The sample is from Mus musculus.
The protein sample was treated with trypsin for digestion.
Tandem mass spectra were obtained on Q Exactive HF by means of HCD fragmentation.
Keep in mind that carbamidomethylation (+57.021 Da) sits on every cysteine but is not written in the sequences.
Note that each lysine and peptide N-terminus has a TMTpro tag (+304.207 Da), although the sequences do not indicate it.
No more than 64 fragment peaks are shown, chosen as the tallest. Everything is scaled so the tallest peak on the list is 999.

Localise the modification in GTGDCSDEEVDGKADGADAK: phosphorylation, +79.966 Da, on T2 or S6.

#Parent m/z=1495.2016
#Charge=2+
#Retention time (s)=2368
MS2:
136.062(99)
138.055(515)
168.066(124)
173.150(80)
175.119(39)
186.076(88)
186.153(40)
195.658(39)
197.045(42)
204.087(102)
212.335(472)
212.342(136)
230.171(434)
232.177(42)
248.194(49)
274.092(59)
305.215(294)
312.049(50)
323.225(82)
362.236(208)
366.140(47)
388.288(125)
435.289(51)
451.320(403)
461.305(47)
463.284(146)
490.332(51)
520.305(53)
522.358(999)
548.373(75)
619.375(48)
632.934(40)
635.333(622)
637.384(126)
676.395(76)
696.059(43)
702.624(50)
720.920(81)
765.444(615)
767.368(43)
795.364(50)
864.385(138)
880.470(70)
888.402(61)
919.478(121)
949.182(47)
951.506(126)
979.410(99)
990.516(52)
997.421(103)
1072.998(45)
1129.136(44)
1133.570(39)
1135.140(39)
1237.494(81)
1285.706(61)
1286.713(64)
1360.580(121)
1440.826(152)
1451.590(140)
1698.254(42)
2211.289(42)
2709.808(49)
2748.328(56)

It is on S6, making the peptide GTGDCS(ph)DEEVDGKADGADAK. b2 at 463.284, b3 at 520.305 and b4 at 635.333: consistent with S6, not with T2.

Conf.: 0.99
Matched peaks:
* 451.32 = y1 +K
* 522.36 = y2 +A
* 637.38 = y3 +D
* 765.44 = y5 +GA
* 880.47 = y6 +D
* 951.51 = y7 +A
* 1440.83 = y9 +GK
* 362.24 = b1 +G
* 463.28 = b2 +T
* 520.31 = b3 +G
* 635.33 = b4 +D
* 795.36 = b5 +C
* 619.38 = y3-H2O
* 864.39 = b6-H3PO4
* 979.41 = b7-H3PO4
* 1237.49 = b9-H3PO4
* 1451.59 = b11-H3PO4
* 435.29 = a2
* 767.37 = a5
* 490.33 = int(GK)
* 676.40 = int(DGKA)
* 305.22 = whole tag